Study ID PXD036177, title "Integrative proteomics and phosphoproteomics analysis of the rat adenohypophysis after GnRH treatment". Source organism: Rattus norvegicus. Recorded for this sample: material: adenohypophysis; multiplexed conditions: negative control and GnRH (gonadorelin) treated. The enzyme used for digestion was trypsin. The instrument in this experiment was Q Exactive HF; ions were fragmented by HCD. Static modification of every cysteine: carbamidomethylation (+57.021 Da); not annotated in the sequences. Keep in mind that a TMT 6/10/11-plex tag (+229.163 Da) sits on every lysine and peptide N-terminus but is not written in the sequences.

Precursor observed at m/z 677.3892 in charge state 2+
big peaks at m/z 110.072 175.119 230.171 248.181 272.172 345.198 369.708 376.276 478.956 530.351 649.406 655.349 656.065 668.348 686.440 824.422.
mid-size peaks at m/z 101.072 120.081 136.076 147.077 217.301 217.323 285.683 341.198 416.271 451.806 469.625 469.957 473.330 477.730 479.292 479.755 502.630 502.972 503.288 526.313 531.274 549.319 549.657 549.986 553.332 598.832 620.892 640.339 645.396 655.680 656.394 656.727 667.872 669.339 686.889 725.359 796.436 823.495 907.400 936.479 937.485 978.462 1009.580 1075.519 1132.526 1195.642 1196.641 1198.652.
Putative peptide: DWHGVPGK
Estimated confidence: firm
Formula: C57[13C]8H98N14[15N]2O15
Mass error: +2.3 ppm
Share of listed intensity explained: 39%
Protein's organism: Rattus norvegicus
Neutral mass: 1352.764 Da
Residues the ladder does not order: P6-G7
Peak assignments:
mz,ion
530.35,y3
230.17,cleaved tag
110.07,imm H
824.42,b5
376.28,y1
345.20,b1
686.44,y5
725.36,b4
531.27,b2
823.50,y6
796.44,a5
1009.58,y7
640.34,a3
503.29,a2
416.27,y2-NH3